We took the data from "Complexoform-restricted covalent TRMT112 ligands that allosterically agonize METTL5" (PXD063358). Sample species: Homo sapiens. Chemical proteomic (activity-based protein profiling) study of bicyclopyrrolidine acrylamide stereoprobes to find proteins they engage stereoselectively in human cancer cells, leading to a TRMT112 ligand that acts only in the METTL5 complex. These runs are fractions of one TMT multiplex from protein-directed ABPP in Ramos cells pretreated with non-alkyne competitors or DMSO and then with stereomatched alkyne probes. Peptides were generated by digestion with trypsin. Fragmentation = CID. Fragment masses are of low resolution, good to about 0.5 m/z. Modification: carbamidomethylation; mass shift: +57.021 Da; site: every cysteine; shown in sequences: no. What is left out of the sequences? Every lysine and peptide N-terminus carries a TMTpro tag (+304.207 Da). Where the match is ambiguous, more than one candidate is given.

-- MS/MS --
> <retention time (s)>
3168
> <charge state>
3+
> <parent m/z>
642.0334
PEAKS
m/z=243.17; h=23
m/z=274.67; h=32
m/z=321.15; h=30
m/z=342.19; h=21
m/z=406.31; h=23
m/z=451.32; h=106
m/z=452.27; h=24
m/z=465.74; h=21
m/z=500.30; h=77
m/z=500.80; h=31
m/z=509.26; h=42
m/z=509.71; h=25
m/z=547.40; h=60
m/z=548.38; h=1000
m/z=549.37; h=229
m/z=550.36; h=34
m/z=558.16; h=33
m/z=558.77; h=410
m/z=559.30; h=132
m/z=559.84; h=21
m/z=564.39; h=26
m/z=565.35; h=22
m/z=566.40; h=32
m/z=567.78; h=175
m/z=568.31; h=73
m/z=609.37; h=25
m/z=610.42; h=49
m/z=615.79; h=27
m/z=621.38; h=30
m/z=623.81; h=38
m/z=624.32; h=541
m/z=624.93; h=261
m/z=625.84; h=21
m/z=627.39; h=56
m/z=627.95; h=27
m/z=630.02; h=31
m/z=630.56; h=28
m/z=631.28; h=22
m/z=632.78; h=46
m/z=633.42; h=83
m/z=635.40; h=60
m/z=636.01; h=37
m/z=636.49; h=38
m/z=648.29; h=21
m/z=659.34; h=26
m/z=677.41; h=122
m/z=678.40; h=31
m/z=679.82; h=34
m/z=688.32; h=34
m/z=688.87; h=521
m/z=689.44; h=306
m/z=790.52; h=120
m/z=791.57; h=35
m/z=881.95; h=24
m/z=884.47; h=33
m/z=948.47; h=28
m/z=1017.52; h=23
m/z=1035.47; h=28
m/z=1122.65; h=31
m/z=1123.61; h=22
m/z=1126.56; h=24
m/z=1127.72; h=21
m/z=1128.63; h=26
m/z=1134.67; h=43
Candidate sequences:
1. TPNETTSVLEPK	secure
Mods: only the fixed ones
Precursor mass error: -1.4 ppm
Intensity explained: 61%
Observed mass: 1923.078 Da
Fragment annotation: 406.31 -> b1; 451.32 -> y1; 452.27 -> y1 isotope; 548.38 -> y2; 549.37 -> y2 isotope; 558.77 -> b8-H2O++; 567.78 -> b8++; 624.32 -> b9++; 677.41 -> y3; 678.40 -> y3 isotope; 688.87 -> b10++; 790.52 -> y4; 791.57 -> y4 isotope; 948.47 -> b6; 1017.52 -> b7-H2O; 1035.47 -> b7; 1134.67 -> b8